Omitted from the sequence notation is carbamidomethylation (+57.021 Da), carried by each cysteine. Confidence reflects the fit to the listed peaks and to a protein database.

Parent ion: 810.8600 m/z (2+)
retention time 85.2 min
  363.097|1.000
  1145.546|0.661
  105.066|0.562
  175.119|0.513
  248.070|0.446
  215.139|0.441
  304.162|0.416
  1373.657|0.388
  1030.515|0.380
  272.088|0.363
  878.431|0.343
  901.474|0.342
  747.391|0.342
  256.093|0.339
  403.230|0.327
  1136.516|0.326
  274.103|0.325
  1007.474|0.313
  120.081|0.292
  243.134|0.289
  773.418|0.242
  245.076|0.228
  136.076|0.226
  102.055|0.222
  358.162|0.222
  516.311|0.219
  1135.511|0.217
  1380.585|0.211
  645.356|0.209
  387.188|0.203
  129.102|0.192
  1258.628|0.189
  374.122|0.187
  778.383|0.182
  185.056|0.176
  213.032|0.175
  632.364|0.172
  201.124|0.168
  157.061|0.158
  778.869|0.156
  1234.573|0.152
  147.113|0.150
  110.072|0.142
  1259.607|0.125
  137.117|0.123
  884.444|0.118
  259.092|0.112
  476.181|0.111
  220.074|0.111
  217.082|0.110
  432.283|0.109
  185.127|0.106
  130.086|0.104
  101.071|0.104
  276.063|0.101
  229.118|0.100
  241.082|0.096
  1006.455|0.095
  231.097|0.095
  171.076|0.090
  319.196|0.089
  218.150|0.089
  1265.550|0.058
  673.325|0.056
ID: SCN[Deamidated]LDEQQELVER
Est. probability: 0.99
Formula: C64H105N19O28S
Precursor error: -2.6 ppm
Explained intensity: 42%
Bonds covered: 11 of 12
Protein match: Receptor-type tyrosine-protein phosphatase C (PTPRC, P08575)
Protein positions: 609-621
Protein's organism: Homo sapiens
Precursor neutral mass: 1619.705 Da
Order not shown by the fragments: S1-C2
Peak labels: 175.119: y1, 304.162: y2, 403.230: y3, 516.311: y4, 645.356: y5, 773.418: y6, 901.474: y7, 1030.515: y8, 1145.546: y9, 1258.628: y10, 1373.657: y11, 248.070: b2, 363.097: b3, 476.181: b4, 884.444: y7-NH3, 220.074: a2, 358.162: LDE internal, 101.071: imm. Q, 102.055: imm. E

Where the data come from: The sample was taken from Homo sapiens. Sample details: material: formalin-fixed paraffin-embedded tumor tissue; clinical group: diffuse large B-cell lymphoma; mixed: patient tumor and super-SILAC cell line standard; extract: tryptic peptides, strong anion exchange fractionation. The digestion used trypsin. The technique used to fragment the peptides was HCD.